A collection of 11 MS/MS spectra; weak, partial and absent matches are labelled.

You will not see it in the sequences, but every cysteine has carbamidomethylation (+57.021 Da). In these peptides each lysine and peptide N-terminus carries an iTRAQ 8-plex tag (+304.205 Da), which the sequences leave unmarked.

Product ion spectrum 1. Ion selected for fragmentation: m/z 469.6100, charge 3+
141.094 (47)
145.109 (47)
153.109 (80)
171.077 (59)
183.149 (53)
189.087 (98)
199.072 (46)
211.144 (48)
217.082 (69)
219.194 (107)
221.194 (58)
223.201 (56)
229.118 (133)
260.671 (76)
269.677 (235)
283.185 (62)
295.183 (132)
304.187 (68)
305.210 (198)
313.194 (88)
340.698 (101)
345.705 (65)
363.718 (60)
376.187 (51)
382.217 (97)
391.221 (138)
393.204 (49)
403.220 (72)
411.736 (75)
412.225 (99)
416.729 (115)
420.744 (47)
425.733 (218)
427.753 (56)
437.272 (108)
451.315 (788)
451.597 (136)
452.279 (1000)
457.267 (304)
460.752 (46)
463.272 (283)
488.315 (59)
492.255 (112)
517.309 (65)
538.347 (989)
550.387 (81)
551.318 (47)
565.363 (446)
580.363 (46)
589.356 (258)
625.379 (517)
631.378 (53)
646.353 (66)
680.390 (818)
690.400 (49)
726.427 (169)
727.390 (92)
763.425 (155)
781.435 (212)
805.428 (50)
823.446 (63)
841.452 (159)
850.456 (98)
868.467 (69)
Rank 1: FIDTSSK isolated at M+1, probability 99%
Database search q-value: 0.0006; Neutral mass: 1405.808 Da (M+1 peak)
Marked peaks: y1 at 451.315; y2 at 538.347; y2^2 at 269.677; y3 at 625.379; y3^2 at 313.194; y4 at 726.427; y4^2 at 363.718; y5 at 841.452; b1 at 452.279; b2 at 565.363; b3 at 680.390; b4 at 781.435; b5 at 868.467; y2-H2O^2 at 260.671; y3-H2O^2 at 304.187; y5-H2O at 823.446; y5-H2O^2 at 412.225; b4-H2O at 763.425; b5-H2O at 850.456; p-H2O^3 at 463.272; int. TS-H2O at 171.077; int. TS at 189.087; int. DT-H2O at 199.072; int. DT at 217.082; int. ID at 229.118; tag ion at 305.210

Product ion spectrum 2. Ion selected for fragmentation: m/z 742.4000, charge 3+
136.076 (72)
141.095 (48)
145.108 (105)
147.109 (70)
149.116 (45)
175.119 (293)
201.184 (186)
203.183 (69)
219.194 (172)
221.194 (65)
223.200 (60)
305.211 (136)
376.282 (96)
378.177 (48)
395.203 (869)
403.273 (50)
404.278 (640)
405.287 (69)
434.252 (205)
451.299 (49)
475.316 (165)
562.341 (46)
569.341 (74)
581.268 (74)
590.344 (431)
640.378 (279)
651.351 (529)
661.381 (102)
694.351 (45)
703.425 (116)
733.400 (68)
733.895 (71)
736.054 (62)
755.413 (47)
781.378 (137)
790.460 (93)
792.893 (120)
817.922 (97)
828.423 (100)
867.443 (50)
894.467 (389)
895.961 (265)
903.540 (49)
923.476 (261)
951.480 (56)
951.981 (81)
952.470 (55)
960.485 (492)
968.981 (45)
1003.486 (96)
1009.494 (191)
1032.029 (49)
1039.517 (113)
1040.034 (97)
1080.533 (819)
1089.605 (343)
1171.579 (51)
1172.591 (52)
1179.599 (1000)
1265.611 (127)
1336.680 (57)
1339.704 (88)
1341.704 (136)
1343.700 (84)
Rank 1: EGVAFDIGGYRDAPPSIR isolated at M+1, probability 99%
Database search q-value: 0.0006; Neutral mass: 2224.178 Da (M+1 peak)
Marked peaks: y1 at 175.119; y5 at 569.341; y6 at 640.378; y7 at 755.413; y12^2 at 651.351; y15^2 at 817.922; y16^2 at 867.443; y17^2 at 895.961; b1 at 434.252; b3 at 590.344; b4 at 661.381; b6 at 923.476; b12^2 at 792.893; b13^2 at 828.423; b16^2 at 968.981; y8-NH3 at 894.467; y11-NH3 at 1171.579; b16-NH3^2 at 960.485; a3 at 562.341; p-H2O^3 at 736.054; Imm-Y at 136.076; tag ion at 305.211; y11-NH3 13C at 1172.591

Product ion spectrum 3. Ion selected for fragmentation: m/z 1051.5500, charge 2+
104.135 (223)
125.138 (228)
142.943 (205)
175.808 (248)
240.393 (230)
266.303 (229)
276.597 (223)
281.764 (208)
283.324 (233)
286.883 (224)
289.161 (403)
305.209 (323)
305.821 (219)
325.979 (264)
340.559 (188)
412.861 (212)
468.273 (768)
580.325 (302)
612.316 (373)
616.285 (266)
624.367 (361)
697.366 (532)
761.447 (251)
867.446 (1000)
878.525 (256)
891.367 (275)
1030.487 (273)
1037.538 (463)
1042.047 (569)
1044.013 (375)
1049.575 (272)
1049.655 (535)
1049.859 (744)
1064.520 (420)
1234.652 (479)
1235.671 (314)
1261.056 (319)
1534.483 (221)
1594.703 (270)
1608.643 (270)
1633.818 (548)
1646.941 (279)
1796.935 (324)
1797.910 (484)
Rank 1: YGVQDAVSFAVEIENR isolated at M+1, probability 70%; or none of these, probability 30%
Neutral mass: 2101.085 Da (M+1 peak)
Marked peaks: y2 at 289.161; y9 at 1064.520; y11 at 1234.652; y15 at 1633.818; b1 at 468.273; b3 at 624.367; b5 at 867.446; b7 at 1037.538; p-H2O^2 at 1042.047; tag ion at 305.209

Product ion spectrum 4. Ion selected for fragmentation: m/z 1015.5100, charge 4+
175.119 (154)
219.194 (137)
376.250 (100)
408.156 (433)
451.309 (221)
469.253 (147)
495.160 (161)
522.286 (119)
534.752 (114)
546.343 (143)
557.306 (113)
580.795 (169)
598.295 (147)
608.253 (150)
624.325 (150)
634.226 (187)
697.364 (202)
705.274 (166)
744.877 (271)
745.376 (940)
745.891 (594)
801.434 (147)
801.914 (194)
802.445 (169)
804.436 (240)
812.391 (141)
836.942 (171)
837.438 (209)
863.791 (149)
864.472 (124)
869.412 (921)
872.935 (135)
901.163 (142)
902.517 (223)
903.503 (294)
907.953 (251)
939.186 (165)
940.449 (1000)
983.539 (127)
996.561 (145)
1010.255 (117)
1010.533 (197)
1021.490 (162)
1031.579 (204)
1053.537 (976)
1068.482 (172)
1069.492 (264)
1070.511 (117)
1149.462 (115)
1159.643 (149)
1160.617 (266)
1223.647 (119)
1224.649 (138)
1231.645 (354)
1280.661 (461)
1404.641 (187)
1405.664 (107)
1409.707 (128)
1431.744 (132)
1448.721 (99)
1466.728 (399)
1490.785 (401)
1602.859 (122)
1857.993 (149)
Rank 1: AAVQ(deam)EVQESGQGLAAIMMEALQGEGGIIAGDEEFFR isolated at M+2, probability 90%
Neutral mass: 4058.011 Da (M+2 peak)
Marked peaks: y1 at 175.119; y3 at 469.253; y4 at 598.295; y16^2 at 869.412; y27^2 at 1405.664; b1 at 376.250; b5 at 804.436; b6 at 903.503; b7 at 1031.579; b8 at 1160.617; b13 at 1602.859; b16 at 1857.993

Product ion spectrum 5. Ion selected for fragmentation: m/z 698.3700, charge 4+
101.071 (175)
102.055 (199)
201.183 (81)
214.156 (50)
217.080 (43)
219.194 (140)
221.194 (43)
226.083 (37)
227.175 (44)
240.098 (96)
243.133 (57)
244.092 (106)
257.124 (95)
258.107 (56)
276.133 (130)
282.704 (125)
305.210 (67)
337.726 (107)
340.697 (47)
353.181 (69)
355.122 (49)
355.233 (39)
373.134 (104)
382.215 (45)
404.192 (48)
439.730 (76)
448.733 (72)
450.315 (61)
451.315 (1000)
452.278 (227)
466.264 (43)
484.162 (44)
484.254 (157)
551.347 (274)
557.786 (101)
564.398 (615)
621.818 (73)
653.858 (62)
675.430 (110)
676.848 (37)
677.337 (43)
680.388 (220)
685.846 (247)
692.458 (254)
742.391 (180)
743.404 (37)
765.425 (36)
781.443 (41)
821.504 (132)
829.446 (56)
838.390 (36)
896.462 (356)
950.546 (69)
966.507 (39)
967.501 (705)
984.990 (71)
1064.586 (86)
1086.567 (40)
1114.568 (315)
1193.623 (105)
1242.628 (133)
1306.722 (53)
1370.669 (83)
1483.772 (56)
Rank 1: FVETDAFQQLLENEEQLK isolated at M+1, probability 99%
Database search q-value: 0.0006; Neutral mass: 2789.451 Da (M+1 peak)
Marked peaks: y1 at 451.315; y2 at 564.398; y2^2 at 282.704; y3 at 692.458; y4 at 821.504; y5 at 950.546; y6 at 1064.586; y7 at 1193.623; y8 at 1306.722; y8^2 at 653.858; b1 at 452.278; b2 at 551.347; b3 at 680.388; b4 at 781.443; b5 at 896.462; b6 at 967.501; b7 at 1114.568; b8 at 1242.628; b9 at 1370.669; b10 at 1483.772; y3-NH3 at 675.430; y10-H2O^2 at 765.425; y11-H2O^2 at 829.446; a7 at 1086.567; int. TD at 217.080; int. EN-H2O at 226.083; int. LL at 227.175; int. EQ-H2O at 240.098; int. LE at 243.133; int. EN at 244.092; int. QQ at 257.124; int. EQ at 258.107; int. FQ at 276.133; int. ENE-H2O at 355.122; int. QLL at 355.233; int. ENE at 373.134; int. FQQ at 404.192; Imm-Q at 101.071; Imm-E at 102.055; tag ion at 305.210

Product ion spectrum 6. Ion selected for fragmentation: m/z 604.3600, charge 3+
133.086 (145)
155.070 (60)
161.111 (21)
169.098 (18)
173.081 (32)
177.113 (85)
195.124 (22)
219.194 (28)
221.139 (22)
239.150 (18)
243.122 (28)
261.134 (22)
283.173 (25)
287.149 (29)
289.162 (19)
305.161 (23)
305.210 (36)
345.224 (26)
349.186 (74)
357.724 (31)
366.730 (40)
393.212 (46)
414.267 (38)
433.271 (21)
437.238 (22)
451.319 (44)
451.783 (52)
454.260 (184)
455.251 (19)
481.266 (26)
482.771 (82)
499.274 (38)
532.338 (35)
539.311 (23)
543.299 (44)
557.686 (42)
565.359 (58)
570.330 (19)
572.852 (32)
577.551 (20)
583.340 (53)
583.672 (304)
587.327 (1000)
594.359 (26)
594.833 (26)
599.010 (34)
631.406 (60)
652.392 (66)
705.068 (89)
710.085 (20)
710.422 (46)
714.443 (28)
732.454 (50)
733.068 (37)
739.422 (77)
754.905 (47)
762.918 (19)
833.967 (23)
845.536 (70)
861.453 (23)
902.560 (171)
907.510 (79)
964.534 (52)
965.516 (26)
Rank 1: QVVTLGPASSNK isolated at M+2, probability 99%
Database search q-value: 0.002; Neutral mass: 1810.058 Da (M+2 peak)
Marked peaks: y1 at 451.319; y2 at 565.359; y3 at 652.392; y4 at 739.422; y6 at 907.510; y6^2 at 454.260; y7 at 964.534; y7^2 at 482.771; y8^2 at 539.311; b1 at 433.271; b2 at 532.338; b3 at 631.406; b4 at 732.454; b5 at 845.536; b6 at 902.560; b4-H2O at 714.443; tag ion at 305.210

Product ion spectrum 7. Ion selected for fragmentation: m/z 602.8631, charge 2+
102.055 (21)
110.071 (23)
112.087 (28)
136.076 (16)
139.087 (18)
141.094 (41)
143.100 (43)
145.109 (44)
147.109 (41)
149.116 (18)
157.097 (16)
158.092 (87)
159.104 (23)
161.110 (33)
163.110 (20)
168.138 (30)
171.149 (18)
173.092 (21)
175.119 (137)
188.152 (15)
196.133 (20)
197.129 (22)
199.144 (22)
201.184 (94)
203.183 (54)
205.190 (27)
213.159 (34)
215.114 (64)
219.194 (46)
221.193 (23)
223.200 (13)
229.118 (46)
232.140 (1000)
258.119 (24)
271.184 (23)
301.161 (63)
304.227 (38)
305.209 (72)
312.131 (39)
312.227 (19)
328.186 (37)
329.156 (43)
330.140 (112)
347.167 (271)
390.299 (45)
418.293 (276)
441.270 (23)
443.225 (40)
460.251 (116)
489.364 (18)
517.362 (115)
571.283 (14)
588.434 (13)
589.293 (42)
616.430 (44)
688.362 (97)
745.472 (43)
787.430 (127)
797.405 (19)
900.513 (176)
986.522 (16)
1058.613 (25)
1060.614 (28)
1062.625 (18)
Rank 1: IVVELN(deam)GR, probability 99%
Mass error: -1.1 ppm; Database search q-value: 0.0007; Neutral mass: 1203.712 Da
Marked peaks: y1 at 175.119; y2 at 232.140; y3 at 347.167; y4 at 460.251; y5 at 589.293; y6 at 688.362; y7 at 787.430; b1 at 418.293; b2 at 517.362; b3 at 616.430; b4 at 745.472; y1-NH3 at 158.092; y2-NH3 at 215.114; y3-H2O at 329.156; y3-NH3 at 330.140; y4-NH3 at 443.225; y5-H2O at 571.283; a1 at 390.299; a2 at 489.364; a3 at 588.434; int. VV-CO at 171.149; int. VV at 199.144; int. VE at 229.118; int. VVE at 328.186; int. VVEL at 441.270; Imm-E at 102.055; Imm-R-NH3 at 112.087

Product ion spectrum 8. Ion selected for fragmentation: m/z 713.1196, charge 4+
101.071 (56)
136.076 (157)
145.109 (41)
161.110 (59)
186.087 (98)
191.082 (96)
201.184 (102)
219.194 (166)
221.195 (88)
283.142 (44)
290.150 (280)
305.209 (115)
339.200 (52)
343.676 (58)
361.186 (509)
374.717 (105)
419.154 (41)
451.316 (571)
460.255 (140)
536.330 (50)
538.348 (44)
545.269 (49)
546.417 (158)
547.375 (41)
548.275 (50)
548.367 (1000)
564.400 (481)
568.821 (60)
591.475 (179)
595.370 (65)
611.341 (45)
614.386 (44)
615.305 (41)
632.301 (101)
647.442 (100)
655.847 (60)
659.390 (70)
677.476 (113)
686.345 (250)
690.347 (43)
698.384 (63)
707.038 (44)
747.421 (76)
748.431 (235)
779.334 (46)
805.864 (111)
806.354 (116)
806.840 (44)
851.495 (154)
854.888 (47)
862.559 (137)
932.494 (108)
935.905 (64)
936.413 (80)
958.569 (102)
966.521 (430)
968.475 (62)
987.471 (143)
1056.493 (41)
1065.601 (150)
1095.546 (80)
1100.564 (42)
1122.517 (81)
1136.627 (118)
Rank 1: M(ox)YAPGQSNTN(deam)GDAPYVGQILK, probability 70%; or M(ox)YAPGQSN(deam)TNGDAPYVGQILK, probability 15%; or none of these, probability 15%
Neutral mass: 2848.449 Da
Marked peaks under the best match: y1 at 451.316; y2 at 564.400; y3 at 677.476; y5 at 862.559; b2 at 615.305; b3 at 686.345; b6 at 968.475; y2-NH3 at 547.375; y15-H2O^2 at 932.494; int. PYVGQ at 545.269; Imm-Q at 101.071; Imm-Y at 136.076; tag ion at 305.209

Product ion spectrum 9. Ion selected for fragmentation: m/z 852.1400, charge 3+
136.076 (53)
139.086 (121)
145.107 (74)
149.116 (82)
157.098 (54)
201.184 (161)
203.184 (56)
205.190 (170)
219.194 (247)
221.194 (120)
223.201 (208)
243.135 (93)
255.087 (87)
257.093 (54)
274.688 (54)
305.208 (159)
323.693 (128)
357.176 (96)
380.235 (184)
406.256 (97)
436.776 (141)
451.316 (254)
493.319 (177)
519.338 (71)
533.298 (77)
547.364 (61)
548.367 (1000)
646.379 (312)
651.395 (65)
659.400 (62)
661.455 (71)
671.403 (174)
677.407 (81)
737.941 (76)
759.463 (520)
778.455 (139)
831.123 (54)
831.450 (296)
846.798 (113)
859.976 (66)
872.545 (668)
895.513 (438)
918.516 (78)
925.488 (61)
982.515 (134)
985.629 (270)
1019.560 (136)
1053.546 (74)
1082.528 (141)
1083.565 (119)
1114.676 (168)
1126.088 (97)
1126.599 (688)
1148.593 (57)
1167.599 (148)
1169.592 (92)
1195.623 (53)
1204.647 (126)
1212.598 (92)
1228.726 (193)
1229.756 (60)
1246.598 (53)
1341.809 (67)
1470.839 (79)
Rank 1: NNILIIENLETGM(ox)TEPK isolated at M+1, probability 99%
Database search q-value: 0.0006; Neutral mass: 2553.398 Da (M+1 peak)
Marked peaks: y1 at 451.316; y2 at 548.367; y2^2 at 274.688; y3 at 677.407; y4 at 778.455; y5 at 925.488; y6 at 982.515; y7 at 1083.565; y8 at 1212.598; b2 at 533.298; b3 at 646.379; b4 at 759.463; b5 at 872.545; b6 at 985.629; b7 at 1114.676; b8 at 1228.726; b9 at 1341.809; b10 at 1470.839; y3-H2O at 659.400; y6-CH4SO at 918.516; y7-CH4SO at 1019.560; int. IE at 243.135; int. IEN at 357.176

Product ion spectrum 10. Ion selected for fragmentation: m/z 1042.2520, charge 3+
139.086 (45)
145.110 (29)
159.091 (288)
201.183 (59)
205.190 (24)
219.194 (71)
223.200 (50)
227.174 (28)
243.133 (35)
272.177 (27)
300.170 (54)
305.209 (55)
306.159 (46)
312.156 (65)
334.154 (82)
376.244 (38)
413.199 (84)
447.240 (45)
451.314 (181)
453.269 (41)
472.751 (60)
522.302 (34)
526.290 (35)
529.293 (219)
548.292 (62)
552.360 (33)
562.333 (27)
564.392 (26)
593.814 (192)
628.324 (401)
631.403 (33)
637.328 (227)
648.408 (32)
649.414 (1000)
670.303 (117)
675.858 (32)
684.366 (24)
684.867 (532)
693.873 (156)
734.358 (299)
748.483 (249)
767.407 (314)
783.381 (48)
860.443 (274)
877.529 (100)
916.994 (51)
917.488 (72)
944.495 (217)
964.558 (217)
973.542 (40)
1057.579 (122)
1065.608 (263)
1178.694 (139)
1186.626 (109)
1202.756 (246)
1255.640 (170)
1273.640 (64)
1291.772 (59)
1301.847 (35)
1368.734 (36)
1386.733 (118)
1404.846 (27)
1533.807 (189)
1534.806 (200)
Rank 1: AGDGEPLLESLFWLLLTSEVPTK isolated at M+1, probability 99%
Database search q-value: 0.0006; Neutral mass: 3123.734 Da (M+1 peak)
Marked peaks: y1 at 451.314; y2 at 552.360; y3 at 649.414; y4 at 748.483; y5 at 877.529; y6 at 964.558; y7 at 1065.608; y8 at 1178.694; y9 at 1291.772; y10 at 1404.846; b1 at 376.244; b3 at 548.292; b5 at 734.358; b7 at 944.495; b8 at 1057.579; b9 at 1186.626; b10 at 1273.640; b11 at 1386.733; b12 at 1533.807; y3-H2O at 631.403; b10-H2O at 1255.640; b11-H2O at 1368.734; int. LL at 227.174; int. LE at 243.133; int. WL at 300.170; int. FW-CO at 306.159; int. FW at 334.154; int. SEVP at 413.199; int. LFW at 447.240; int. EPLL at 453.269; Imm-W at 159.091; tag ion at 305.209; b12 13C at 1534.806

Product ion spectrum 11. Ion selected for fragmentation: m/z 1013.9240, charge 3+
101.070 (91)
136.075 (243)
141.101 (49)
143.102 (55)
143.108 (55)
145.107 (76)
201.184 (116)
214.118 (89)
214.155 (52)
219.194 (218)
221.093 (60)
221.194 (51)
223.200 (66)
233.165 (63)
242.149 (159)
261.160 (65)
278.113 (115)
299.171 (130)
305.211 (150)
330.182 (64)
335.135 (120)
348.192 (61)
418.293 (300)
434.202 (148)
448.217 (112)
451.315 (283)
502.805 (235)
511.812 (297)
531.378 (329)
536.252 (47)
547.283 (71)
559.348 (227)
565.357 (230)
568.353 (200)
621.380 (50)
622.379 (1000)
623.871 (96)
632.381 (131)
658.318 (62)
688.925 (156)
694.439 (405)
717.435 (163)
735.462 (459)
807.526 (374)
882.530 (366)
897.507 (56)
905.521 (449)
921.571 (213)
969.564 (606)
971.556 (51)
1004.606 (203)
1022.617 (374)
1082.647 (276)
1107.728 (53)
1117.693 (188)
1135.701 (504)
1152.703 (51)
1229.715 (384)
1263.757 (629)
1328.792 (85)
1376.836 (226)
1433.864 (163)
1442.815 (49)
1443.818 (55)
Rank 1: LLYINTIQIGYNVFLSFLGNK isolated at M+1, probability 98%
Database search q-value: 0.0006; Neutral mass: 3038.750 Da (M+1 peak)
Marked peaks: y1 at 451.315; y2 at 565.357; y3 at 622.379; y4 at 735.462; y5 at 882.530; y6 at 969.564; y7 at 1082.647; y8 at 1229.715; y9 at 1328.792; y10 at 1442.815; b1 at 418.293; b2 at 531.378; b3 at 694.439; b4 at 807.526; b5 at 921.571; b6 at 1022.617; b7 at 1135.701; b8 at 1263.757; b9 at 1376.836; b10 at 1433.864; b6-H2O at 1004.606; b7-H2O at 1117.693; int. NV at 214.118; int. IQ-CO at 214.155; int. GY at 221.093; int. FL-CO at 233.165; int. IQ at 242.149; int. FL at 261.160; int. YN at 278.113; int. QIG at 299.171; int. FLS-H2O at 330.182; int. GYN at 335.135; int. FLS at 348.192; int. GYNV at 434.202; int. IGYN at 448.217; Imm-Q at 101.070; Imm-Y at 136.075; tag ion at 305.211; y10 13C at 1443.818

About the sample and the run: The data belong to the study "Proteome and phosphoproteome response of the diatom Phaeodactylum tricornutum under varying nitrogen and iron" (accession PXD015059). The origin of the sample is Phaeodactylum tricornutum. Digestion enzyme: trypsin. Run on LTQ Orbitrap Velos.